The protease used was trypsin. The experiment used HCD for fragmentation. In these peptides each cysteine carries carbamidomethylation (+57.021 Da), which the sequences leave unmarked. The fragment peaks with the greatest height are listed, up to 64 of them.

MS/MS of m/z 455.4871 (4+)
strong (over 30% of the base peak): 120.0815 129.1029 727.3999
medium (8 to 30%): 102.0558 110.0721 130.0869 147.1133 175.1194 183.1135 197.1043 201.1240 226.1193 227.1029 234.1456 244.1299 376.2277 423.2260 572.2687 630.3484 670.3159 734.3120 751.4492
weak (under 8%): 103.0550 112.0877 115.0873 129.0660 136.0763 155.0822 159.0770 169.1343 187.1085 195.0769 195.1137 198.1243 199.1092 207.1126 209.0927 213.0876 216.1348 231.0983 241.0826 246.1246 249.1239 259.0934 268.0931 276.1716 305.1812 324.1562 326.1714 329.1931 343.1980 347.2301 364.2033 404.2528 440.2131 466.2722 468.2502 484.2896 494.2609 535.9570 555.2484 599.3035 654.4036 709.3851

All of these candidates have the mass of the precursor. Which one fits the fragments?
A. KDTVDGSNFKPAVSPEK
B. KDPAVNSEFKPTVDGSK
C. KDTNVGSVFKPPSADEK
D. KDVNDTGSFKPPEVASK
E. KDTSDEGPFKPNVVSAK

D = KDVNDTGSFKPPEVASK. Matched fragment ions of the b and y series: 6 for A, 3 for B, 2 for C, 10 for D and 4 for E.

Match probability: 0.99
Assignments: 102.0558 = Imm-E; 120.0815 = Imm-F; 129.1029 = y1-H2O; 130.0869 = y1-NH3; 147.1133 = y1; 216.1348 = a2; 226.1193 = b2-H2O; 227.1029 = b2-NH3; 234.1456 = y2; 244.1299 = b2; 305.1812 = y3; 324.1562 = int. PPE; 326.1714 = b3-NH3; 343.1980 = b3; 364.2033 = y7++; 404.2528 = y4; 423.2260 = int. PPEV; 440.2131 = b4-NH3; 494.2609 = int. PPEVA; 572.2687 = b5; 630.3484 = y6; 709.3851 = y7-H2O; 727.3999 = y7